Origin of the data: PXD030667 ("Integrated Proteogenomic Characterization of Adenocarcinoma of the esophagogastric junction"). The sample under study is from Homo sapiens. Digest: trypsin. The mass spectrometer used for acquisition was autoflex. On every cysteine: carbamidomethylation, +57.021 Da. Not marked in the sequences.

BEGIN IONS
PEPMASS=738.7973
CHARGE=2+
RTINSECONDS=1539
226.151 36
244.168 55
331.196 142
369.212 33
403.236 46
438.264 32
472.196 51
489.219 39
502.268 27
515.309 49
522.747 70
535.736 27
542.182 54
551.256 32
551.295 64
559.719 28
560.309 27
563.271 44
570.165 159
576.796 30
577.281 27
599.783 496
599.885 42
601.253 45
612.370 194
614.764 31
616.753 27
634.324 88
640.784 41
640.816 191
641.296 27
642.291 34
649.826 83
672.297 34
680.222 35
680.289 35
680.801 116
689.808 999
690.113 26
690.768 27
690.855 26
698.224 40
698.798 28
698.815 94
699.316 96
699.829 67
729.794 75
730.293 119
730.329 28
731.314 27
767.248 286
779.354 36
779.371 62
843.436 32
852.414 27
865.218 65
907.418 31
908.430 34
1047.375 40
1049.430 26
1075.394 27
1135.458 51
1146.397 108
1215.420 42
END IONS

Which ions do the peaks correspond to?
y2 +PK: 244.168
y3 +S: 331.196
y5 +LA: 515.309
y6 +P: 612.370
y7 +S[+79.9663]: 779.371
y8 +Q: 907.418
y9++ +H: 522.747
y10++ +G: 551.256
y11++ +P: 599.783
b5: 570.165
b6 +Q: 698.224
b7 +S[+79.9663]: 865.218
b10 +PLA: 1146.397
y10-H3PO4++: 502.268
b5-H3PO4: 472.196
b6-H2O: 680.222
b7-H3PO4: 767.248
b11-H3PO4: 1135.458
b11-H2O: 1215.420
b12-H3PO4++: 616.753
precursor-H3PO4++: 689.808
precursor-H2O++: 729.794
precursor-NH3++: 730.293
PLAS internal: 369.212

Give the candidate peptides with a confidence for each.
[-17.0265]-QS[+79.9663]PGHQS[+79.9663]PLASPK
P(correct): 99%

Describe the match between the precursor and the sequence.
The calculated m/z comes out at 738.7996, for an error of -3.2 ppm.

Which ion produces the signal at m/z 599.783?
Peak at m/z 599.783, assigned y11++: the last 11 residues (PGHQSPLASPK), charge 2+.

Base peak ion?
The ion at m/z 689.808 is precursor-H3PO4++, corresponding to the whole peptide after loss of phosphoric acid.